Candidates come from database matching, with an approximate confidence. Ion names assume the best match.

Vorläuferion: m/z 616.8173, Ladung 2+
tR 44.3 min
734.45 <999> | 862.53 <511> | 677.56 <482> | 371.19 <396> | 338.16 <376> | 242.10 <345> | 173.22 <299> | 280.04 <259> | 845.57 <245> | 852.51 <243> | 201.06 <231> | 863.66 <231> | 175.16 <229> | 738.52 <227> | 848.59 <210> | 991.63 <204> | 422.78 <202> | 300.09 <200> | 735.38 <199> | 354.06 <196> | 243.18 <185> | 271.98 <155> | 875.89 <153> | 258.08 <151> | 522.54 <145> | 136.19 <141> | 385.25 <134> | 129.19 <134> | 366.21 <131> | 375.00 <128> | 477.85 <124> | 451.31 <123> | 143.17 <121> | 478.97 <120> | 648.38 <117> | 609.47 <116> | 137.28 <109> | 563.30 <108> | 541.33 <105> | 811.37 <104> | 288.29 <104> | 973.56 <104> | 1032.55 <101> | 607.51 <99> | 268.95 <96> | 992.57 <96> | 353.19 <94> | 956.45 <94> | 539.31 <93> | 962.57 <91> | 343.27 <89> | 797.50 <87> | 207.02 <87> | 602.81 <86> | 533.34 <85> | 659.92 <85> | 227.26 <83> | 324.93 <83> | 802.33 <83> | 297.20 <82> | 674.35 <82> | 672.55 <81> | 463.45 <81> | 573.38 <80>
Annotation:
734.45  y6
862.53  y7
677.56  y5
371.19  b4
338.16  y2
242.10  b3
863.66  y7 M+1
175.16  y1
991.63  y8
735.38  y6 M+1
136.19  Imm-Y
129.19  b2
451.31  y3
563.30  y4-NH3
973.56  y8-H2O
992.57  y8 M+1
353.19  b4-H2O
539.31  b6-NH3
343.27  a4
Shortlist: {"AGLEQGPELYR": "near certain, 99%"}
PTMs: none; Calculated monoisotopic mass: 1231.6197 Da; Share of listed intensity explained: 45%; Bonds covered: 8 of 10; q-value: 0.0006; Observed mass: 1231.620 Da; Residues whose order the peaks leave open: A1-G2, P7-E8

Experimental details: Sampled organism(s): Methylorubrum extorquens PA1. Sample details: strain: PA1; material: bacterial cells. For digestion, trypsin was used. Fragmentation by HCD; spectra measured on Orbitrap Fusion. Fragments were measured at unit resolution, so match them within 0.5 m/z.